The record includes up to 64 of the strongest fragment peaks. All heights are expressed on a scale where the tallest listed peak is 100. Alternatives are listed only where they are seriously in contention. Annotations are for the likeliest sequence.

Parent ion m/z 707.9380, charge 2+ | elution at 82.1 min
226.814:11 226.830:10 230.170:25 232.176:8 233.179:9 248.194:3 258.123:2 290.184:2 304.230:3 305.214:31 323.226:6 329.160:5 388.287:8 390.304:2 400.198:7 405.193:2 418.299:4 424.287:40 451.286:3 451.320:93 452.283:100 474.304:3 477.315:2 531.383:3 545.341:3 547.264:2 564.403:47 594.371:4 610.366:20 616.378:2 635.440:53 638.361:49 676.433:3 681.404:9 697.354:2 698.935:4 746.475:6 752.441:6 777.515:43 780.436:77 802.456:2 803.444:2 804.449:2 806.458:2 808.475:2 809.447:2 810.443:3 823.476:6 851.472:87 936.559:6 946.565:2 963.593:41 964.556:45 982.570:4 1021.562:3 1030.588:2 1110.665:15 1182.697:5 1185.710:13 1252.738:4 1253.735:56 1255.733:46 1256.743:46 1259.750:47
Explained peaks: int. WA = 258.123 | cleaved tag = 305.214 | int. WAA = 329.160 | int. WAAA = 400.198 | a1 = 424.287 | y1 = 451.320 | b1 = 452.283 | y2 = 564.403 | a2 = 610.366 | y3 = 635.440 | b2 = 638.361 | a3 = 681.404 | prec-H2O^2 = 698.935 | a4 = 752.441 | y5 = 777.515 | b4 = 780.436 | a5 = 823.476 | b5 = 851.472 | a6 = 936.559 | y6 = 963.593 | b6 = 964.556
Possible identities: {"(+304.21)-FWAAAIK(+304.21)": "90%"}
Modifications: a TMTpro tag on the N-terminus and a TMTpro tag on K7
Molecular formula: C57[13C]14H109N11[15N]4O14
Theoretical neutral mass: 1413.8630 Da
Precursor error: -1.1 ppm
Explained intensity: 67%
Backbone bonds with an ion: 5 of 6
Observed mass: 1413.861 Da
Order not fixed by the main ion series: none

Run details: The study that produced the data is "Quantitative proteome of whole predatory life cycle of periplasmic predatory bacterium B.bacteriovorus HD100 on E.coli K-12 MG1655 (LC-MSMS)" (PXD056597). The sample originates from Bdellovibrio bacteriovorus HD100. Conditions of this sample: strain: HD100 and K-12 MG1655; material: cell pellet; genotype: wild type; medium: Ca/HEPES buffer. Proteins were subjected to digestion with trypsin. MS used: Orbitrap Fusion Lumos.